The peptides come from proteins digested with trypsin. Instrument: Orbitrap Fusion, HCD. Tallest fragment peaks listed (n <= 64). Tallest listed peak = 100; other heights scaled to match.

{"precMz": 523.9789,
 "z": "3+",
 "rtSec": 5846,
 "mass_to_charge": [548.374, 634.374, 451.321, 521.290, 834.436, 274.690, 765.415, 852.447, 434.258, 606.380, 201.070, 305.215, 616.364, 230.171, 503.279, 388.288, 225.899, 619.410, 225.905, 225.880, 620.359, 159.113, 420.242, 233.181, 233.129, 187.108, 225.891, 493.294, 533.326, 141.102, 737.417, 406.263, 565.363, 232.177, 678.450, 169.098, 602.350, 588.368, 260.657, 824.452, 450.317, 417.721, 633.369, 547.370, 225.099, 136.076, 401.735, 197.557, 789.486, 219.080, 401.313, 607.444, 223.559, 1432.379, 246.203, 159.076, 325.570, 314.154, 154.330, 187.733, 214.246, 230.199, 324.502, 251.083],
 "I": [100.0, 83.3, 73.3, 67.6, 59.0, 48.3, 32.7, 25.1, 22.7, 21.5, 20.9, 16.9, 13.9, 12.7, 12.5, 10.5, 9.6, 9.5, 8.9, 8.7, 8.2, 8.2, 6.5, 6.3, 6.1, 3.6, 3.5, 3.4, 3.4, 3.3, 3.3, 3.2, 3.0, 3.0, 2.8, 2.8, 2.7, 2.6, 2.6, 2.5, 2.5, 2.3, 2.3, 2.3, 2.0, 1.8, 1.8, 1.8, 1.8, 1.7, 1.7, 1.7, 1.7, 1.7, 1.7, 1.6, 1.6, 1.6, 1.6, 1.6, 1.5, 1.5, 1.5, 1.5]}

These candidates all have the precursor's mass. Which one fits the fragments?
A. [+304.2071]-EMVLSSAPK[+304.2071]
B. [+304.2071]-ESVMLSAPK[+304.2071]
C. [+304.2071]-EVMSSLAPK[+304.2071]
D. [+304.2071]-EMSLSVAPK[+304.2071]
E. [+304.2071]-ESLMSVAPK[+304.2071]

Answer: E, [+304.2071]-ESLMSVAPK[+304.2071].

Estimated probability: 99%
Identified fragments: AP-CO internal (141.102); SV-CO internal (159.113); AP internal (169.098); SV internal (187.108); MS-H2O internal (201.070); MS internal (219.080); y2(2+) (274.690); whole tag (305.215); a1 (406.263); b1 (434.258); y1 (451.321); a2 (493.294); b2-H2O (503.279); b2 (521.290); y2 (548.374); a3 (606.380); b3-H2O (616.364); y3 (619.410); b3 (634.374); a4 (737.417); b4 (765.415); a5 (824.452); b5-H2O (834.436); b5 (852.447)